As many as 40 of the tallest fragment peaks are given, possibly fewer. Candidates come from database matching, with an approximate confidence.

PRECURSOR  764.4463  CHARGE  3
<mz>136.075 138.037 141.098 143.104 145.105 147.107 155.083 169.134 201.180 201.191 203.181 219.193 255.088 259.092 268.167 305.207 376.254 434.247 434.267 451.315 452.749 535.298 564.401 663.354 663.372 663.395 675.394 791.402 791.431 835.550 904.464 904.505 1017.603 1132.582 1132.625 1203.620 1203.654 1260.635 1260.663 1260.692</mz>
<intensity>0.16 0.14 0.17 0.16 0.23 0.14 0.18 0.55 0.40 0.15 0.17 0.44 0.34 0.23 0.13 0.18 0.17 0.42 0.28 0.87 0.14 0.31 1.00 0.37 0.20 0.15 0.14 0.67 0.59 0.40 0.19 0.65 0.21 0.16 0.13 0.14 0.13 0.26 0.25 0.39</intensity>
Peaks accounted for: 451.315 [y1]; 564.401 [y2]; 835.550 [y5]; 434.247 [b1]; 535.298 [b2]; 663.354 [b3]; 791.431 [b4]; 904.505 [b5]; 1017.603 [b6]; 1132.625 [b7]; 1203.654 [b8]; 1260.663 [b9]; 155.083 [internal GP]; 268.167 [internal PVA]
Candidate sequences:
1. [iTRAQ8plex]-ETQQLLDAGPVASLLK[iTRAQ8plex] (99%)
Mods: an iTRAQ 8-plex tag on the N-terminus and an iTRAQ 8-plex tag on K16 | Chemical formula: C88[13C]14H175N25[15N]2O31 | Calculated mass: 2290.3358 Da | Precursor error: -8.2 ppm | Share of listed intensity explained: 47% | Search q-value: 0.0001 | Protein match: CAF17 C-terminal domain-containing protein (Ahy_B05g079077, A0A444Z8X5) | Location: 30-45 | Observed mass: 2290.317 Da | Order taken from the database: P10-V11, A12-L14

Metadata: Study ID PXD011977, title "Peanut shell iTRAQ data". The sample was taken from Arachis hypogaea. The sample: run type: fraction series; material: shell; extract: high-pH reversed-phase peptide fraction; itraq channels: mixed treatment conditions. The digesting enzyme was trypsin. The measurements were made on TripleTOF 5600.